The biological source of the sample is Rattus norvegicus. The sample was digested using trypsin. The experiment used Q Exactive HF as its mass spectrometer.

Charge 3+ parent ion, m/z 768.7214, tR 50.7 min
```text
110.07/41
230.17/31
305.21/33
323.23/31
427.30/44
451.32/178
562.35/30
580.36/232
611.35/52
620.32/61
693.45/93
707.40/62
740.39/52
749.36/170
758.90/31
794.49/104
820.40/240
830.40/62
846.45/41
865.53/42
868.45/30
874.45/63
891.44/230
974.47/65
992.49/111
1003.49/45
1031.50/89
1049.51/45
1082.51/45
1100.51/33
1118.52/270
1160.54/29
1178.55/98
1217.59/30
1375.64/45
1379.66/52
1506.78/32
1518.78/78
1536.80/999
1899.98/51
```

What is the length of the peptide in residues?
It contains 16 residues.

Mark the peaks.
y1 +K(+304.21) 451.32
y2 +E 580.36
y3 +L 693.45
y4 +T 794.49
y5 +A 865.53
b3 +(+304.21)-DAE 620.32
b4 +E 749.36
b5 +A 820.40
b6 +A 891.44
b7 +T 992.49
b8 +G 1049.51
b9 +E 1178.55
y2-18 562.35
b7-18 974.47
b8-18 1031.50
b9-18 1160.54
intact tag 305.21

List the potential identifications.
{"(+304.21)-DAEEAATGEC(+57.02)TATLEK(+304.21)": "confident"}

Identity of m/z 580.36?
The ion observed at m/z 580.36 is y2. It represents the last 2 residues (EK), charge 1+.

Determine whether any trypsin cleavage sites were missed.
No site was missed.

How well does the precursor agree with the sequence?
We calculate m/z 768.7222, so the error is -1.1 ppm.